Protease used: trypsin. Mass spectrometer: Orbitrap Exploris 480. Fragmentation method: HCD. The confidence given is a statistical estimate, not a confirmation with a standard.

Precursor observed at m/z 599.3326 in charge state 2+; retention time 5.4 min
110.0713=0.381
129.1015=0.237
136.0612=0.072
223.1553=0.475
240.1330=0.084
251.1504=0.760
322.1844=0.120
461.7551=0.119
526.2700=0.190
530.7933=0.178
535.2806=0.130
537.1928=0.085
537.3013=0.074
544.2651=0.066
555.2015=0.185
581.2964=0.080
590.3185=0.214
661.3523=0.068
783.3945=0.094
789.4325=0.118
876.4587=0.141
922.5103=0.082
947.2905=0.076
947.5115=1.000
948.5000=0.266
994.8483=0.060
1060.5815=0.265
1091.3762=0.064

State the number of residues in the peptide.
Number of residues: 10.

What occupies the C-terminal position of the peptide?
That is lysine (K).

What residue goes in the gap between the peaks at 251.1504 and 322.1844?
Taking the difference yields 71.0340, in agreement with alanine (A), residue mass 71.0371.

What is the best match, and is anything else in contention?
- HLASKQEKEK	firm

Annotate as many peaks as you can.
m/z 947.5115: y8
m/z 251.1504: b2
m/z 223.1553: a2
m/z 110.0713: imm H
m/z 1060.5815: y9
m/z 129.1015: y1-18
m/z 590.3185: parent-18(2+)
m/z 526.2700: b9(2+)
m/z 530.7933: y9(2+)
m/z 876.4587: y7
m/z 322.1844: b3
m/z 461.7551: b8(2+)
m/z 789.4325: y6
m/z 922.5103: b8
m/z 537.3013: b5
m/z 661.3523: y5

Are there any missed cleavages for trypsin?
Total missed: 2 (after K5 and K8).

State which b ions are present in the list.
b2, b3, b5, b8 and b9.

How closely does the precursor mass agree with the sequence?
From the calculated m/z, 599.3329, an error of -0.6 ppm follows.

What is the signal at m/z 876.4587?
m/z 876.4587 represents y7, namely the last 7 residues (SKQEKEK), charge 1+.